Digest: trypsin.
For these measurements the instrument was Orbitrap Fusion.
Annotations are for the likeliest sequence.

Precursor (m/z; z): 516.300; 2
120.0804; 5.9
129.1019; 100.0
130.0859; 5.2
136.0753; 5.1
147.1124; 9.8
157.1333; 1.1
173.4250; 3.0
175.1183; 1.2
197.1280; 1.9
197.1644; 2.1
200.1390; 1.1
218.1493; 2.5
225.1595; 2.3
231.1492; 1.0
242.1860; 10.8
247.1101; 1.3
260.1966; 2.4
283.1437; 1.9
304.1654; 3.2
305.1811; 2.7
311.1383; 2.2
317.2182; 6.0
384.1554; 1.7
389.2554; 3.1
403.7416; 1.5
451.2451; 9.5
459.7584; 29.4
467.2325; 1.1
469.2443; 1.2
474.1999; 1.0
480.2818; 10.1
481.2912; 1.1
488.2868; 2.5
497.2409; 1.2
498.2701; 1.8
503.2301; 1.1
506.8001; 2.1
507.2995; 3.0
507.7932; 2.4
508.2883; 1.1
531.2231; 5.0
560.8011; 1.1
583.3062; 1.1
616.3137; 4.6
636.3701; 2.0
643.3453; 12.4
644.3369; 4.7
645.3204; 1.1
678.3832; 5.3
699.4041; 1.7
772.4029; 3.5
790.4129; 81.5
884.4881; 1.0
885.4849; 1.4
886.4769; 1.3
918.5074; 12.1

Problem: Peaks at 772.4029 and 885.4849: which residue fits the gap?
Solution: The residue mass of leucine or isoleucine (L/I) is 113.0841, which matches the gap of 113.0820.

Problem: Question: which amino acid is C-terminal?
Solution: K = lysine.

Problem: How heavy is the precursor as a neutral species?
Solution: Using (m/z − 1.00728) × 2, the mass is 1030.585 Da.

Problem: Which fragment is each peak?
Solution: 129.1019: y1-H2O, 790.4129: y6, 459.7584: y7 2+, 643.3453: y5, 918.5074: y7, 242.1860: b2, 480.2818: y4, 147.1124: y1, 451.2451: y7-NH3 2+, 317.2182: y3, 120.0804: imm F, 130.0859: y1-NH3, 136.0753: imm Y, 531.2231: internal FYYG, 772.4029: b6, 389.2554: b3, 507.2995: p-H2O 2+, 260.1966: y2, 225.1595: b2-NH3, 311.1383: internal FY, 283.1437: internal FY-CO, 384.1554: internal YYG, 885.4849: b7, 497.2409: internal YYGI, 474.1999: internal FYY

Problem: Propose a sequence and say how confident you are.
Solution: IKFYYGIK
Chance of being right: 0.99

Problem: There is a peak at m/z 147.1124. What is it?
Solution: The ion at m/z 147.1124 is y1, corresponding to the last residue (K), charge 1+.

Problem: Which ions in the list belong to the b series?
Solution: b2, b3, b6 and b7.